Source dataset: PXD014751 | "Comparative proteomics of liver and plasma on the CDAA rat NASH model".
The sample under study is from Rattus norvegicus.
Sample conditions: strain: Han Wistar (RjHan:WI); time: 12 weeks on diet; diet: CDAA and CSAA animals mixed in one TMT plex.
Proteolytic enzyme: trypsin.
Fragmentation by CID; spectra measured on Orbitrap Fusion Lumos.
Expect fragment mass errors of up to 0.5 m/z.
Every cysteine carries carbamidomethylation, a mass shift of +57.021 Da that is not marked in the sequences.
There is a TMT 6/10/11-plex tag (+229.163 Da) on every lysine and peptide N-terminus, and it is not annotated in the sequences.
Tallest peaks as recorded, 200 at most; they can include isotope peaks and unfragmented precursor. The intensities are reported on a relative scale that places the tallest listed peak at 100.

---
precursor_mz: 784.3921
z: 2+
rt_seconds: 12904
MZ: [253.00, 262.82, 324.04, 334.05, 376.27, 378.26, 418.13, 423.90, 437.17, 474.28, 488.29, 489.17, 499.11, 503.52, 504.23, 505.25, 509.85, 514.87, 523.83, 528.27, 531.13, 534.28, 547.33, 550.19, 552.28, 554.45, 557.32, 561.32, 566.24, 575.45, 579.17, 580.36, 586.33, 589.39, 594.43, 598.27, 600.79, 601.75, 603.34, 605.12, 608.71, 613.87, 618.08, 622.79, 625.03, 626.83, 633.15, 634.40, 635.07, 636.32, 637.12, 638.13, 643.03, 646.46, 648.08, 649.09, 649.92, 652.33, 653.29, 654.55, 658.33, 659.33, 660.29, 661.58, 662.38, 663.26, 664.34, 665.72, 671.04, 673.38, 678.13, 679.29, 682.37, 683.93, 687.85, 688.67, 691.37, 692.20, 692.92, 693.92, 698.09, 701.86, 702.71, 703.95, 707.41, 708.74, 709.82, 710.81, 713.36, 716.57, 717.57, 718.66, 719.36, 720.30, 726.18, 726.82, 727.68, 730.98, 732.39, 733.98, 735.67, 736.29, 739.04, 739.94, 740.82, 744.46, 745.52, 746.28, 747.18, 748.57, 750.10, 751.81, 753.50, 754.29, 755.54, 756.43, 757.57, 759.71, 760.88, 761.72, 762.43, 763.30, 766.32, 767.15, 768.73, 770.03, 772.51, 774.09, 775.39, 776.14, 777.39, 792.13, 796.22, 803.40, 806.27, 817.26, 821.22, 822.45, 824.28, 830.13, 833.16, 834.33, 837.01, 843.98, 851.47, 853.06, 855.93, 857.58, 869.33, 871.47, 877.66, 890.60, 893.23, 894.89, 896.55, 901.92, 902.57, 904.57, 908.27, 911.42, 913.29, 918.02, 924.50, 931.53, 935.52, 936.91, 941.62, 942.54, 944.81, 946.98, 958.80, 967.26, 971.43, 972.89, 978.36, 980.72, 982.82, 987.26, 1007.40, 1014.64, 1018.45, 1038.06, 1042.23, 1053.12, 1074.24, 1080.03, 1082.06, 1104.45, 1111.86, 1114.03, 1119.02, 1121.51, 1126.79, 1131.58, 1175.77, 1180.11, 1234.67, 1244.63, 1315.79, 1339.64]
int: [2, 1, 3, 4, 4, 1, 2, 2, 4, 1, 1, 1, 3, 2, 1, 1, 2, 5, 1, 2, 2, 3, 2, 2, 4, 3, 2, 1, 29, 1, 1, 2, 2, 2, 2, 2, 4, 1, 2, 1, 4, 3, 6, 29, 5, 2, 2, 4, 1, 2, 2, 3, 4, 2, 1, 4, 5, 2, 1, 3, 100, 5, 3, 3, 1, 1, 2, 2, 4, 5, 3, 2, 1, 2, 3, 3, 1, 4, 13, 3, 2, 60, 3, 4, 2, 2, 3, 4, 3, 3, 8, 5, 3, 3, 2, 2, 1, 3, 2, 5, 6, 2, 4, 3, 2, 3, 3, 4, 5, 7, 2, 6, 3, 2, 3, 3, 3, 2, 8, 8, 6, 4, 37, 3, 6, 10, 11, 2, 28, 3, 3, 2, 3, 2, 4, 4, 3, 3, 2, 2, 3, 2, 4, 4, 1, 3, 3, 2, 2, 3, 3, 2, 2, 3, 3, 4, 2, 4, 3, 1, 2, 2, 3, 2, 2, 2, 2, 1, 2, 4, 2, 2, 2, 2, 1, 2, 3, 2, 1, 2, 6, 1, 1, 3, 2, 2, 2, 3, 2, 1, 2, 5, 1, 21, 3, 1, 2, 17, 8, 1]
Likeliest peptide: GDTDQASNILASF
Chance of being right: 90%
Modifications: only the fixed ones; Formula: C64[13C]4H107N16[15N]O25; Calculated mass: 1566.7729 Da; Intensity explained: 11%; Precursor neutral mass: 1566.770 Da
Assigned peaks:
437.17 y_4
746.28 b_5
775.39 p-H2O^2
904.57 b_7
1018.45 b_8
1131.58 b_9
1244.63 b_10
1315.79 b_11